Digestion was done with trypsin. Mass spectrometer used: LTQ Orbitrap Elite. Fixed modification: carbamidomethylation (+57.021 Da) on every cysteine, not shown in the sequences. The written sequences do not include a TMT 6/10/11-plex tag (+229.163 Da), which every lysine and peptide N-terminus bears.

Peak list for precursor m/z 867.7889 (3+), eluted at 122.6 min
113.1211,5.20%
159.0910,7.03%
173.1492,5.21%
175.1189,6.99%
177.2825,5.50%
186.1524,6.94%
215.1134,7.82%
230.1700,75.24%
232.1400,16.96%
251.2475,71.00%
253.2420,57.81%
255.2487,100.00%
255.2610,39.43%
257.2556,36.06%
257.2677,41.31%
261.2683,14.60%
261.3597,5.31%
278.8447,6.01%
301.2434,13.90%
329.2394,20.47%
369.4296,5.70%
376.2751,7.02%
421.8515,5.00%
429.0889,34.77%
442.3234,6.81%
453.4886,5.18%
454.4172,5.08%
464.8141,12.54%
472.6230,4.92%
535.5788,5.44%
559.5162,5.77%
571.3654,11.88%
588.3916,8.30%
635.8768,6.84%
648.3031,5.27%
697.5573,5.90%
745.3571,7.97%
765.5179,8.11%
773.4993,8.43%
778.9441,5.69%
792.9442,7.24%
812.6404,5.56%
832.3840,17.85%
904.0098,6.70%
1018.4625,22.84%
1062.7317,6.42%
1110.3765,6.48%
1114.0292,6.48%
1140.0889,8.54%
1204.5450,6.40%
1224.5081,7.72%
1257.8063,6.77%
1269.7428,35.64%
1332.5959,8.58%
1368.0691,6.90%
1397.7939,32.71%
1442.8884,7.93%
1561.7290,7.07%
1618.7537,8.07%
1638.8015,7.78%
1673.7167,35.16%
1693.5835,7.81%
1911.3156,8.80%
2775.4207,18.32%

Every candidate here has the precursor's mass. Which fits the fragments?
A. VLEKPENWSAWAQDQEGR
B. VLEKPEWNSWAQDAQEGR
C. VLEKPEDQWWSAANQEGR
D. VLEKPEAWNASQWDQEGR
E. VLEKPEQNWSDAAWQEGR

The answer is C.

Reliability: 0.99
Fragment ions: y1 175.1189 | y2 232.1400 | y7 745.3571 | y8 832.3840 | y9 1018.4625 | y10 1204.5450 | y11 1332.5959 | y14 1673.7167 | b1 329.2394 | b2 442.3234 | b3 571.3654 | b4++ 464.8141 | b7 1269.7428 | b8 1397.7939 | y2-NH3 215.1134 | a1 301.2434 | imm W 159.0910 | intact tag 230.1700